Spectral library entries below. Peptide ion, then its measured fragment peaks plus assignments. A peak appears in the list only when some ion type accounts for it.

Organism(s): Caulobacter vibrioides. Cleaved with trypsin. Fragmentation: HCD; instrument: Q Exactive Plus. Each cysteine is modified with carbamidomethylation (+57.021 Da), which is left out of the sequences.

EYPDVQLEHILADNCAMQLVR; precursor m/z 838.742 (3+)
(175.119,105) = y1
(185.092,64) = int. PD-CO
(213.086,419) = int. PD
(265.118,1000) = a2
(274.188,84) = y2
(312.154,75) = int. PDV
(387.270,79) = y3
(440.213,117) = int. PDVQ
(515.331,99) = y4
(646.369,199) = y5
(717.406,359) = y6
(819.390,109) = b14²⁺
(891.959,76) = y15²⁺
(947.471,98) = y16-NH3²⁺
(991.489,221) = y8
(1106.504,107) = y9
(1111.559,271) = y19²⁺
(1177.541,402) = y10
(1290.626,318) = y11
Estimated confidence: 0.99

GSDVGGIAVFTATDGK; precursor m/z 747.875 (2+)
(127.050,186) = b2-H2O
(129.103,59) = y1-H2O
(143.118,53) = int. GI-CO
(145.060,95) = b2
(157.097,47) = int. VG
(171.113,62) = int. GI
(187.108,311) = y2-NH3
(204.134,197) = y2
(214.119,77) = int. VGG
(215.102,62) = int. DV
(228.135,95) = int. GGI
(242.077,904) = b3-H2O
(260.088,980) = b3
(299.171,138) = int. GGIA
(319.161,185) = y3
(329.145,83) = int. DVGG
(331.161,403) = a4
(341.145,47) = b4-H2O
(359.155,121) = b4
(388.183,89) = a5
(398.164,77) = b5-H2O
(416.176,69) = b5
(420.208,359) = y4
(455.187,72) = b6-H2O
(491.246,288) = y5
(558.290,113) = a7
(568.273,144) = b7-H2O
(586.283,69) = b7
(592.294,379) = y6
(639.310,58) = b8-H2O
(721.346,67) = y7-H2O
(739.362,651) = y7
(838.429,428) = y8
(891.448,75) = y9-H2O
(909.468,886) = y9
(1022.550,152) = y10
(1079.572,303) = y11
(1136.594,1000) = y12
(1235.655,46) = y13
Estimated confidence: 0.99

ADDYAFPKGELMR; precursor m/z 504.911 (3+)
(120.081,313) = imm(F)
(136.076,438) = imm(Y)
(159.076,361) = a2
(175.119,153) = y1
(187.071,342) = b2
(207.111,61) = int. YA-CO
(217.133,32) = int. FP-CO
(226.155,168) = int. PK
(231.060,72) = int. DD
(235.107,105) = int. YA
(245.129,17) = int. FP
(251.102,289) = int. DY-CO
(279.097,373) = int. DY
(302.097,138) = b3
(350.134,292) = int. DYA
(358.692,14) = y6-NH3²⁺
(367.204,107) = y6²⁺
(394.124,181) = int. DDY
(412.220,17) = int. PKGE
(415.731,539) = y7²⁺
(419.242,45) = y3
(447.151,19) = b4-H2O
(465.161,100) = b4
(489.265,197) = y8²⁺
(524.784,106) = y9²⁺
(605.306,336) = y5
(656.347,15) = int. PKGELM
(663.828,132) = y11²⁺
(721.341,81) = y12²⁺
(733.402,172) = y6
(813.420,44) = y7-NH3
(830.454,1000) = y7
(977.522,155) = y8
(1048.558,109) = y9
Estimated confidence: 0.99

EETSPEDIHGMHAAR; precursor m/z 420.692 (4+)
(143.082,110) = int. AA
(161.092,495) = int. TS-CO
(171.076,113) = int. TS-H2O
(175.119,386) = y1
(189.087,124) = int. TS
(227.630,267) = y4²⁺
(231.097,287) = a2
(241.082,319) = b2-H2O
(246.156,96) = y2
(298.158,103) = y8³⁺
(317.194,457) = y3
(321.660,89) = y6²⁺
(342.129,460) = b3-H2O
(390.190,1000) = y7²⁺
(411.864,965) = y11³⁺
(446.735,267) = y8²⁺
(454.251,314) = y4
(504.245,334) = y9²⁺
(559.761,163) = y10-H2O²⁺
(568.766,487) = y10²⁺
(585.290,164) = y5
(617.295,312) = y11²⁺
(642.316,884) = y6
(779.369,171) = y7
Estimated confidence: 0.99